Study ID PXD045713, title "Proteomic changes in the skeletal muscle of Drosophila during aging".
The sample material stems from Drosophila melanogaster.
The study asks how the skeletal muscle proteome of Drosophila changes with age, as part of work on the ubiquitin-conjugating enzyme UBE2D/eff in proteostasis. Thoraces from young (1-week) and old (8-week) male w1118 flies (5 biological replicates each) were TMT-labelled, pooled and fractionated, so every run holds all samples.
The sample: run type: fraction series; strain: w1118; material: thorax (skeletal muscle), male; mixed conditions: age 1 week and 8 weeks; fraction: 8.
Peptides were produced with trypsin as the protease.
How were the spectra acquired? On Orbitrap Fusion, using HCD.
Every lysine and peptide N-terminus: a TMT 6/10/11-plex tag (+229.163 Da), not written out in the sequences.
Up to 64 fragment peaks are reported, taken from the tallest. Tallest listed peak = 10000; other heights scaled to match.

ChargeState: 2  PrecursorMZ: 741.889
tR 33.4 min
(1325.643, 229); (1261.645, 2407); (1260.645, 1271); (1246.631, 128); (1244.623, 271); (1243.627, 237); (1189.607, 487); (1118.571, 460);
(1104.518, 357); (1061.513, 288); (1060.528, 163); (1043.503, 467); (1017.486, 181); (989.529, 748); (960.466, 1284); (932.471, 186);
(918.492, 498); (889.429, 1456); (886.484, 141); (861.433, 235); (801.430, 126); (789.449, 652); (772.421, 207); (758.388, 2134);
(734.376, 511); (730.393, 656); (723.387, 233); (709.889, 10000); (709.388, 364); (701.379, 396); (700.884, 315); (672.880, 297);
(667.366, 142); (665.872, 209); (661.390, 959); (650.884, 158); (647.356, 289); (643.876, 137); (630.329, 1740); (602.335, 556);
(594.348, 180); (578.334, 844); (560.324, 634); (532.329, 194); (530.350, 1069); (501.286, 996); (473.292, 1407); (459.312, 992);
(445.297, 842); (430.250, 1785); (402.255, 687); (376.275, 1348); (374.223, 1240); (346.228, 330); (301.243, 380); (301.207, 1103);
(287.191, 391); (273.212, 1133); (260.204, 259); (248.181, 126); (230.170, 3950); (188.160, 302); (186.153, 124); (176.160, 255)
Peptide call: AEAEQMAM[Oxidation]K, 0.99
Molecular formula: C56[13C]8H109N13[15N]2O20S2 | Intensity explained: 70% | Cleavages seen: 8 of 8 | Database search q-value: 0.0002 | From protein: Flotillin-1 (Flo1, O61491) | Position in protein: 336-344 | Organism: Drosophila melanogaster | Residues the ladder does not order: none
Peak assignments: 230.170 -> intact tag, 273.212 -> a1, 301.207 -> b1, 376.275 -> y1, 402.255 -> a2, 430.250 -> b2, 459.312 -> y2-CH4SO, 473.292 -> a3, 501.286 -> b3, 530.350 -> y3-CH4SO, 594.348 -> y3, 602.335 -> a4, 630.329 -> b4, 661.390 -> y4-CH4SO, 709.889 -> p-CH4SO 2+, 730.393 -> a5, 758.388 -> b5, 789.449 -> y5-CH4SO, 861.433 -> a6, 889.429 -> b6, 918.492 -> y6-CH4SO, 932.471 -> a7, 960.466 -> b7, 989.529 -> y7-CH4SO, 1043.503 -> b8-CH4SO, 1118.571 -> y8-CH4SO